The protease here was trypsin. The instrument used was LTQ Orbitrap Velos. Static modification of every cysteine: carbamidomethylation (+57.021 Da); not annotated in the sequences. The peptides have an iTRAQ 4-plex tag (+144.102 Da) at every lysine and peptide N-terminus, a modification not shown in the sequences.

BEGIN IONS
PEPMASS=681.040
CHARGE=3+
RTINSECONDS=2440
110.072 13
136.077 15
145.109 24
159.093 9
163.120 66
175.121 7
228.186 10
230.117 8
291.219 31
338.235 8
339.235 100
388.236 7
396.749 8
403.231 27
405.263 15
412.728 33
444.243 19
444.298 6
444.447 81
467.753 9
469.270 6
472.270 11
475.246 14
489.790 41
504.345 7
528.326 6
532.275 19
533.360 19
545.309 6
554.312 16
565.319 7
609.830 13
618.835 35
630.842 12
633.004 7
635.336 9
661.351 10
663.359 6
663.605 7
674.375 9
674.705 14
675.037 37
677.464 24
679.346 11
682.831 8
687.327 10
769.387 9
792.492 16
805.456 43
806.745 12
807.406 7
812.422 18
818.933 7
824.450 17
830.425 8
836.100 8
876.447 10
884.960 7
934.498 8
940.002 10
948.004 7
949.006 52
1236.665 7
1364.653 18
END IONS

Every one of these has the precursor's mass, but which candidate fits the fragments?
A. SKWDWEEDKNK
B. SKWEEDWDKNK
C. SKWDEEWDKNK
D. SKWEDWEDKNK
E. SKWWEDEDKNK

C (SKWDEEWDKNK).

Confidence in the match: 0.90
What each peak is: intact tag = 145.11, immonium W = 159.09, y1 = 291.22, y3²⁺ = 339.24, y2-NH3 = 388.24, y4²⁺ = 396.75, b4²⁺ = 403.23, y2 = 405.26, b5²⁺ = 467.75, y5²⁺ = 489.79, b2 = 504.35, b6²⁺ = 532.28, y6-H2O²⁺ = 545.31, y6²⁺ = 554.31, y7-H2O²⁺ = 609.83, y7²⁺ = 618.84, precursor-H2O³⁺ = 675.04, y3 = 677.46, b8²⁺ = 682.83, y9²⁺ = 769.39, y4 = 792.49, b4 = 805.46, b9²⁺ = 818.93, b5 = 934.50, y7 = 1236.67, b8 = 1364.65